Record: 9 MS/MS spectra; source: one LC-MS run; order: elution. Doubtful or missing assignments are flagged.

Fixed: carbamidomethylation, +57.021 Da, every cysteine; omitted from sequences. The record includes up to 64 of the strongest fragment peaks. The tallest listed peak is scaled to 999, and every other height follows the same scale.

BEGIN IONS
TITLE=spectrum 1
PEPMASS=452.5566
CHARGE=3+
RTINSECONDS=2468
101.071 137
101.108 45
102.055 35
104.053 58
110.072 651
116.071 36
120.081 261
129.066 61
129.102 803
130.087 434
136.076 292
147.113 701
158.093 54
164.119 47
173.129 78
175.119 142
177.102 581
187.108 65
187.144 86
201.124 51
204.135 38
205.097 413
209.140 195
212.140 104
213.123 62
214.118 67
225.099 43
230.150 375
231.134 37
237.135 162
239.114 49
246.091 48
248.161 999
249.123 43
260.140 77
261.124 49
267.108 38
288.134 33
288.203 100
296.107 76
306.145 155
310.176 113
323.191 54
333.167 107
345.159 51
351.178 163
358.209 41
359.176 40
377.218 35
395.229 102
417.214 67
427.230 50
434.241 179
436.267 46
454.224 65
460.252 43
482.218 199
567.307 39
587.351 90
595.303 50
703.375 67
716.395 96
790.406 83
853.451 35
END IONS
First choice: GASTGEHEAVELR
Match confidence: leaning
Marked peaks:
175.119 y(1)
288.203 y(2)
587.351 y(5)
716.395 y(6)
853.451 y(7)
427.230 y(7)++
129.066 b(2)
158.093 y(1)-NH3
101.071 a(2)
102.055 immonium E
110.072 immonium H

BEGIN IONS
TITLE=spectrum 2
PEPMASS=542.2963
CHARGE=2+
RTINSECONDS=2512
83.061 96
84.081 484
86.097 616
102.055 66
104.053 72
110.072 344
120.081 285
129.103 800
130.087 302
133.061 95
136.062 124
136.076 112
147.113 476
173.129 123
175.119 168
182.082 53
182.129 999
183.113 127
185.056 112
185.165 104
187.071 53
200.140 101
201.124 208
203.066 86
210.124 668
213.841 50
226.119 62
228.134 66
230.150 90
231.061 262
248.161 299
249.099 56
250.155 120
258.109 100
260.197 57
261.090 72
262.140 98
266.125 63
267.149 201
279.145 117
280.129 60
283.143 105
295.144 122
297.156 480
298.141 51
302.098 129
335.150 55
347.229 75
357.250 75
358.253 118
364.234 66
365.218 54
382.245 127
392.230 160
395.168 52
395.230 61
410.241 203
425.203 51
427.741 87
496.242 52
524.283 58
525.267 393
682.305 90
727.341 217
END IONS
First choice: VEHQEISLK with an M+1 precursor
Match confidence: tentative
Marked peaks:
147.113 y(1)
260.197 y(2)
347.229 y(3)
427.741 y(7)++
129.103 y(1)-H2O
130.087 y(1)-NH3
201.124 a(2)
84.081 immonium K-NH3
86.097 immonium L/I
102.055 immonium E
110.072 immonium H

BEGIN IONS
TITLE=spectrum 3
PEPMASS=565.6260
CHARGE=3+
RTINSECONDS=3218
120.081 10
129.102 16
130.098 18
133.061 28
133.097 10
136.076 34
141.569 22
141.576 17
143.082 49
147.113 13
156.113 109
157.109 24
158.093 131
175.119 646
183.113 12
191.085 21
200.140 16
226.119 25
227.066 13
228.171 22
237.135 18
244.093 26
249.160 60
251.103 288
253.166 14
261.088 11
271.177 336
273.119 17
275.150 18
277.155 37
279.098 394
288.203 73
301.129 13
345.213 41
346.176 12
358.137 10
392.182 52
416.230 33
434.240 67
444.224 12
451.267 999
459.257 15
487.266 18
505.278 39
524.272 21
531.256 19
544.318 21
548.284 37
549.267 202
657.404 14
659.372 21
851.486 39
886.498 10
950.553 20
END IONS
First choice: SMPQYHVGHIQQIR with an M+1 precursor
Match confidence: leaning
Marked peaks:
175.119 y(1)
288.203 y(2)
544.318 y(4)
657.404 y(5)
851.486 y(7)
950.553 y(8)
157.109 y(1)-H2O
158.093 y(1)-NH3
271.177 y(2)-NH3
191.085 a(2)
136.076 immonium Y

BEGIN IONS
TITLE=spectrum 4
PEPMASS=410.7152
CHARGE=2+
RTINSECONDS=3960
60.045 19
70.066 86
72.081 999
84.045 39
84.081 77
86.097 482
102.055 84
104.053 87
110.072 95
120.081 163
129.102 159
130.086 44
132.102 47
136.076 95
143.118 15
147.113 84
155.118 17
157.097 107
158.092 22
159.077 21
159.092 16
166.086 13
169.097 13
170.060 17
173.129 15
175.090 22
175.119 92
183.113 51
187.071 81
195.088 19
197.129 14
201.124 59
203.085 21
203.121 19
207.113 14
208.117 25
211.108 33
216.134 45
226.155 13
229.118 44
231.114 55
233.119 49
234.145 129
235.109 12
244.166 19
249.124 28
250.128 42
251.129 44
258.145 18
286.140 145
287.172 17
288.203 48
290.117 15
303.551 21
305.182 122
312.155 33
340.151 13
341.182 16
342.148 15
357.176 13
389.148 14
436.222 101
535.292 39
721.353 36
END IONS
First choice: VGEVMASK
Match confidence: confident
Marked peaks:
147.113 y(1)
234.145 y(2)
305.182 y(3)
436.222 y(4)
535.292 y(5)
721.353 y(7)
157.097 b(2)
286.140 b(3)
130.086 y(1)-NH3
216.134 y(2)-H2O
287.172 y(3)-H2O
129.102 a(2)
258.145 a(3)
159.077 internal AS
175.090 internal MA-CO
187.071 internal GE
201.124 internal EV-CO
203.085 internal MA
203.121 internal VM-CO
211.108 internal EV-H2O
229.118 internal EV
231.114 internal VM
290.117 internal MAS
60.045 immonium S
72.081 immonium V
84.045 immonium E-H2O
84.081 immonium K-NH3
102.055 immonium E
104.053 immonium M

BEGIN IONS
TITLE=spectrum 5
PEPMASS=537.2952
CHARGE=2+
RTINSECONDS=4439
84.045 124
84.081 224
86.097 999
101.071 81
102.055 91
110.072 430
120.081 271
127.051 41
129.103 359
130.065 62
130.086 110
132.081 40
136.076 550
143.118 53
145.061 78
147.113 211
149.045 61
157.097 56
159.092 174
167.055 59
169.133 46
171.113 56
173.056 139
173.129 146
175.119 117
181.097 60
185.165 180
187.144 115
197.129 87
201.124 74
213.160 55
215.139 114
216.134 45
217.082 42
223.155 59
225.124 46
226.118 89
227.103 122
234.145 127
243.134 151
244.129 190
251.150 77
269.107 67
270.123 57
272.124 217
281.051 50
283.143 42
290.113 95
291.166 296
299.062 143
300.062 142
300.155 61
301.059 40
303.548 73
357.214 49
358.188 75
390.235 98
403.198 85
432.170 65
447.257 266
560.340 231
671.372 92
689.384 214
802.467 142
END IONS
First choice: N(deam)GVIELGVGSK
Match confidence: confident
Marked peaks:
147.113 y(1)
234.145 y(2)
291.166 y(3)
390.235 y(4)
447.257 y(5)
560.340 y(6)
689.384 y(7)
802.467 y(8)
173.056 b(2)
272.124 b(3)
129.103 y(1)-H2O
130.086 y(1)-NH3
216.134 y(2)-H2O
671.372 y(7)-H2O
145.061 a(2)
244.129 a(3)
300.155 internal ELG
84.045 immonium E-H2O
84.081 immonium K-NH3
86.097 immonium L/I
102.055 immonium E

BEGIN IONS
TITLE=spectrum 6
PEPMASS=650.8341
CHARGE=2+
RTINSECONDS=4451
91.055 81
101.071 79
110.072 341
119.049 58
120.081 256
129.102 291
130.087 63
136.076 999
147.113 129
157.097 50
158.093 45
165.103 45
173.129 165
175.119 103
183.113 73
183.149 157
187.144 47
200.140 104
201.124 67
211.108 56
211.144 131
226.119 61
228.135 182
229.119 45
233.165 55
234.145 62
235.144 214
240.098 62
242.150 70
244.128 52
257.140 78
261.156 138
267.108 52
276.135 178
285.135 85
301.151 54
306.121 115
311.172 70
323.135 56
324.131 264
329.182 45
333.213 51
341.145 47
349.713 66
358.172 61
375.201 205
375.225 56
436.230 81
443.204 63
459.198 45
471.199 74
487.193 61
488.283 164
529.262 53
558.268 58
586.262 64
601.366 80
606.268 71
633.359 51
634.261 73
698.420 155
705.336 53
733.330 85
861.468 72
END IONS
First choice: KANYRIDYEK with an M+1 precursor
Match confidence: doubtful
Marked peaks:
147.113 y(1)
200.140 b(2)
633.359 b(5)
861.468 b(7)
129.102 y(1)-H2O
130.087 y(1)-NH3
183.113 b(2)-NH3
136.076 immonium Y

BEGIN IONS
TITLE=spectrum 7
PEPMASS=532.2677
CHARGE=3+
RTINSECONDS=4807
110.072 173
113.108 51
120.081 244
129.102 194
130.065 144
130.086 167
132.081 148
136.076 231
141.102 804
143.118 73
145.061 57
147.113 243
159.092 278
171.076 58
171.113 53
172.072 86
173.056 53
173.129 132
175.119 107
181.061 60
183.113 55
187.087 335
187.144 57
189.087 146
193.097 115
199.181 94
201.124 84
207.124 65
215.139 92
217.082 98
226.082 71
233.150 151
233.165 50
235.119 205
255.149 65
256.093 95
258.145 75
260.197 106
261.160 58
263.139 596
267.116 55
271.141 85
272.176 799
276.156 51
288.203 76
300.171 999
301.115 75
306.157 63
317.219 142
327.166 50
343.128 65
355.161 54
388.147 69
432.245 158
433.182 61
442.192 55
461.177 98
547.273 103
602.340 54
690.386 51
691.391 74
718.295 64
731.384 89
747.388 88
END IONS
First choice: QDPHAWLSLDN(deam)GIK
Match confidence: fairly confident
Marked peaks:
147.113 y(1)
260.197 y(2)
317.219 y(3)
432.245 y(4)
547.273 y(5)
747.388 y(7)
129.102 y(1)-H2O
130.086 y(1)-NH3
226.082 b(2)-H2O
461.177 b(4)-NH3
718.295 b(6)-NH3
110.072 immonium H
159.092 immonium W

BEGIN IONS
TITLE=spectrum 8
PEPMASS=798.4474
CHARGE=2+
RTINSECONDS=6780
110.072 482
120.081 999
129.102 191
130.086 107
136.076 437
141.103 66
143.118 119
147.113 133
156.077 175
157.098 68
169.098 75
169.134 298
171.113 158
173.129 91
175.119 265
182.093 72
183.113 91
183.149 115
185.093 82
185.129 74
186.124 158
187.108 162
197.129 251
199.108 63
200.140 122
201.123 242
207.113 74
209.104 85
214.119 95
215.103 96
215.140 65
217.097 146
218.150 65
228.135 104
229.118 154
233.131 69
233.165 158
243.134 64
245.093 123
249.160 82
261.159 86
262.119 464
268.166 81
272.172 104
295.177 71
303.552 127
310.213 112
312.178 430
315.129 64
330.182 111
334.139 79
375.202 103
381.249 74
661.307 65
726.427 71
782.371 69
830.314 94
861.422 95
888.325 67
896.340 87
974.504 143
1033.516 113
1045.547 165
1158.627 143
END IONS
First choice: VAAPVLALSLSFDHR
Match confidence: confident
Marked peaks:
175.119 y(1)
312.178 y(2)
661.307 y(5)
861.422 y(7)
974.504 y(8)
1045.547 y(9)
1158.627 y(10)
171.113 b(2)
143.118 a(2)
268.166 internal APV
310.213 internal PVL
381.249 internal APVL
110.072 immonium H
120.081 immonium F

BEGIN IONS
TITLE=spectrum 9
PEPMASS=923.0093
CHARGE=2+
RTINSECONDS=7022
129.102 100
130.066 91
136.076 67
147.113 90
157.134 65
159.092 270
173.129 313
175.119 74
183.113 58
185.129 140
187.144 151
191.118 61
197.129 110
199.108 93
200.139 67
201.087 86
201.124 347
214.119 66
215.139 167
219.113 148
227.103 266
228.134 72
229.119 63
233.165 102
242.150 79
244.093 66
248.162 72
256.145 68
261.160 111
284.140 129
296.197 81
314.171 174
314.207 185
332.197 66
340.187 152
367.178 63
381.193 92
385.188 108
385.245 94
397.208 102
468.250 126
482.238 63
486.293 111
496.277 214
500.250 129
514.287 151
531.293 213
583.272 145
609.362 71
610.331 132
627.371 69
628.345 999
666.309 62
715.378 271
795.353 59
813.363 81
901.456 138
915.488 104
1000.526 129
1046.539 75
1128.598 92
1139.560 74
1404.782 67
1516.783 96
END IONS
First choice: TILSGMINVINGLDEVR with an M+1 precursor
Match confidence: leaning
Close rivals: LSIEAASNVIKESAKER, doubtful
Another sequence also explains some of the peaks.
Marked peaks for the leading candidate:
175.119 y(1)
915.488 y(8)
1128.598 y(10)
715.378 y(13)++
1516.783 y(14)
215.139 b(2)
500.250 y(4)-H2O
197.129 b(2)-H2O
187.144 a(2)

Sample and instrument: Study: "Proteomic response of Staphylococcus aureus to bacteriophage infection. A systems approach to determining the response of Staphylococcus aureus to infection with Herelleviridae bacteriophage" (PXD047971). Sample from Staphylococcus aureus. Cells were lysed with lysostaphin and deoxycholate, reduced with TCEP, alkylated with chloroacetamide, precipitated with chloroform-methanol, digested with trypsin and desalted on C18. Analysis was by nanoLC reversed-phase C18 on a Q Exactive HF-X with nano-ESI. Cleaved with trypsin.